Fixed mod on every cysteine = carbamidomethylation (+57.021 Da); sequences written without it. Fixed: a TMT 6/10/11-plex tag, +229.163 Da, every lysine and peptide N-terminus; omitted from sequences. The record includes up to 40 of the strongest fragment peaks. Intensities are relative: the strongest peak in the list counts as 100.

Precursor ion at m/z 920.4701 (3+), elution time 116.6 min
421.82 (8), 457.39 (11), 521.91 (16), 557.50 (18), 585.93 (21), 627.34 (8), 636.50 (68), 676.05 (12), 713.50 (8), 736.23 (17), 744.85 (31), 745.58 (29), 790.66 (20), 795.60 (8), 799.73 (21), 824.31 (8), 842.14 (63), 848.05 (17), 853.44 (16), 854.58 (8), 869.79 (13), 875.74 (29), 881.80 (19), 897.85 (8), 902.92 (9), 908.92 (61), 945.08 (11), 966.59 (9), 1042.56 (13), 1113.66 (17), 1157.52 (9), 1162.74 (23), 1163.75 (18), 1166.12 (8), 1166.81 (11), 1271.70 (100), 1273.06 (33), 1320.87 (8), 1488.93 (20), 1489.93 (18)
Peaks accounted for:
- 853.44: y8
- 966.59: y9
- 1162.74: y11
- 1320.87: y13
- 1488.93: y15
- 744.85: y15 2+
- 795.60: y16 2+
- 824.31: y17 2+
- 713.50: b5
- 421.82: b6 2+
- 457.39: b7 2+
- 1042.56: b8
- 521.91: b8 2+
- 1113.66: b9
- 557.50: b9 2+
- 585.93: b10 2+
- 1271.70: b11
- 636.50: b11 2+
- 799.73: b15 2+
- 848.05: b16 2+
- 897.85: b17 2+
- 1166.12: b22 2+
- 736.23: y15-H2O 2+
- 790.66: b15-H2O 2+
- 945.08: b18-H2O 2+
- 854.58: y8 13C
- 1163.75: y11 13C
- 1489.93: y15 13C
Shortlist:
* ADAPEEAEAGTPAGTPVLGEHTPITV - 0.90
Elemental formula: C117[13C]4H192N29[15N]O43
Backbone bonds with an ion: 13 of 25
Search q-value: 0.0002
Source protein: Ammonium transporter Rh type B (PAPYR_852, A0ABQ8UUN7)
Position in protein: 424-449
Neutral mass: 2758.388 Da
Stretches of unproven order: A1-E5, P12-A13, G14-T15, G19-T22, P23-V26

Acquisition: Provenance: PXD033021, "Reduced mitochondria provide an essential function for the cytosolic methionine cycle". The sample under study is from Paratrimastix pyriformis. Experimental condition: material: cells; tmt channels: differential centrifugation subcellular fractions (LOPIT). Proteins were proteolysed with trypsin. Mass spectrometer Orbitrap Fusion, fragmentation CID. MS2 resolution: low (0.5 m/z tolerance).